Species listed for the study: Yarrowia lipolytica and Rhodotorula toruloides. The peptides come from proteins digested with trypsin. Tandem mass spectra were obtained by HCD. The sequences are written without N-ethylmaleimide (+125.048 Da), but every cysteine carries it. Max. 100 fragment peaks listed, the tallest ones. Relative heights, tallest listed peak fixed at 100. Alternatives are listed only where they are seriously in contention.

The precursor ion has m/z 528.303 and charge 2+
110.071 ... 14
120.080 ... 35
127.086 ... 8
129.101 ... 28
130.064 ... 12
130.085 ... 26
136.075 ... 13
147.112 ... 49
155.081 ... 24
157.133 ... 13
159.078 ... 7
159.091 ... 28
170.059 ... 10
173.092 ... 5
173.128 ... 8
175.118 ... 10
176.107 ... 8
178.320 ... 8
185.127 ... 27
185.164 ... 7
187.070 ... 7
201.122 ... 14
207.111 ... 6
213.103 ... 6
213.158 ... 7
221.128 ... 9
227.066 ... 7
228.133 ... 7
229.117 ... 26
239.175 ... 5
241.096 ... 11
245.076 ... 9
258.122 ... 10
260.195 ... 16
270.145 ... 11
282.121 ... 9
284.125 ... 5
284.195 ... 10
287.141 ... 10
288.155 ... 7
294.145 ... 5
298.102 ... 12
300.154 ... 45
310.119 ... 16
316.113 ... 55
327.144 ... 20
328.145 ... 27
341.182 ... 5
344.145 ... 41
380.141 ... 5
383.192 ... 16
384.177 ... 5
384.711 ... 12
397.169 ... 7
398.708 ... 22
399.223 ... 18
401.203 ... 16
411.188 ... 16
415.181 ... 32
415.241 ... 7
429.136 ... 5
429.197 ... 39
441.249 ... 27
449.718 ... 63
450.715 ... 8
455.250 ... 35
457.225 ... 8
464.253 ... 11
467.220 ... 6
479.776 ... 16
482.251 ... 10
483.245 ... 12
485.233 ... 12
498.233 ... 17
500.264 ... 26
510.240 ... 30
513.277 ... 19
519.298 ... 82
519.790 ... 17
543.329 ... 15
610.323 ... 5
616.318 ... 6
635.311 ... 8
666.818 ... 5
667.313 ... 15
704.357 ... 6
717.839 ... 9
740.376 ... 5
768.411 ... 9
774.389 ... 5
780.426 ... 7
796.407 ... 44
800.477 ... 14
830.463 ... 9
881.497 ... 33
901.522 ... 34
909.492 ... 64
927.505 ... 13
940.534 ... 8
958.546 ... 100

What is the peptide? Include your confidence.
PGTTRPWLK
Assignment confidence: 0.99
Also possible: none in contention

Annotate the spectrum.
127.086 is a2, 129.101 is y1-H2O, 130.085 is y1-NH3, 147.112 is y1, 155.081 is b2, 159.091 is imm W, 228.133 is a3, 260.195 is y2, 398.708 is b7 2+, 455.250 is b8 2+, 479.776 is y8 2+, 513.277 is b5, 519.298 is p-H2O 2+, 519.790 is p-NH3 2+, 543.329 is y4, 768.411 is a7, 796.407 is b7, 800.477 is y6, 881.497 is a8, 901.522 is y7, 909.492 is b8, 940.534 is y8-H2O, 958.546 is y8

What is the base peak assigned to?
That peak, m/z 958.546, is y8: the last 8 residues (GTTRPWLK), charge 1+.

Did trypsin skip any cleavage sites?
No.

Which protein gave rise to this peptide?
Lysophospholipase NTE1 (RHTO0S_08e05864g, A0A061B7F0, Rhodotorula toruloides), residues 1301 to 1309; number of other genes with the same peptide: 3.

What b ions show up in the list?
b2, b5, b7 and b8.